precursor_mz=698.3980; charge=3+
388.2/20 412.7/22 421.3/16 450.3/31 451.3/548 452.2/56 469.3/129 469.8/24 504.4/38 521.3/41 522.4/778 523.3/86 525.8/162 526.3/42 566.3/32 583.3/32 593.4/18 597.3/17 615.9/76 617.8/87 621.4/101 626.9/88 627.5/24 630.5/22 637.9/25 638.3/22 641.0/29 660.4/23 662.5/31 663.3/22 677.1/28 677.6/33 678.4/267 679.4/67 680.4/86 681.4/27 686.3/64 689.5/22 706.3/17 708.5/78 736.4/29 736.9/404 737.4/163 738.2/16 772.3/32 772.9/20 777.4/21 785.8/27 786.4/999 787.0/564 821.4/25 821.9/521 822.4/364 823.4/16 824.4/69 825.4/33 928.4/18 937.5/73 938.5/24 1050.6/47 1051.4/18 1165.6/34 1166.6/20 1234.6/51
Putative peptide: (tmtpro)-YEVQILDSYGVAK(tmtpro)
Match confidence: secure, 99%
Elemental formula: C84[13C]14H155N17[15N]4O28
Mass error: +1.0 ppm
Backbone bonds with an ion: 9 of 12
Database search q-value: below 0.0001
Source protein: Putative large multi-functional protein (KY5_0679, A0A291Q2I4)
Location: 876-888
Precursor neutral mass: 2092.172 Da
Order not shown by the fragments: Y1-E2, V3-Q4, S8-Y9
Identified fragments:
451.3  y1
452.2  y1 isotope
469.3  b5 2+
504.4  y2-H2O
522.4  y2
523.3  y2 isotope
525.8  b6 2+
597.3  b2
617.8  b8-H2O 2+
621.4  y3
660.4  y4-H2O
678.4  y4
679.4  y4 isotope
708.5  b9 2+
736.9  b10 2+
777.4  b11-H2O 2+
786.4  b11 2+
821.9  b12 2+
824.4  b4
825.4  b4 isotope
937.5  b5
938.5  b5 isotope
1050.6  b6
1051.4  b6 isotope
1165.6  b7
1166.6  b7 isotope
1234.6  b8-H2O

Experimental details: Source species: Streptomyces formicae. The sample: material: whole-cell biomass; medium: SFM agar; time: 5 days growth. The proteins were cleaved with trypsin. MS instrument: Orbitrap Eclipse | fragmentation: CID. Fragments were measured at unit resolution, so match them within 0.5 m/z.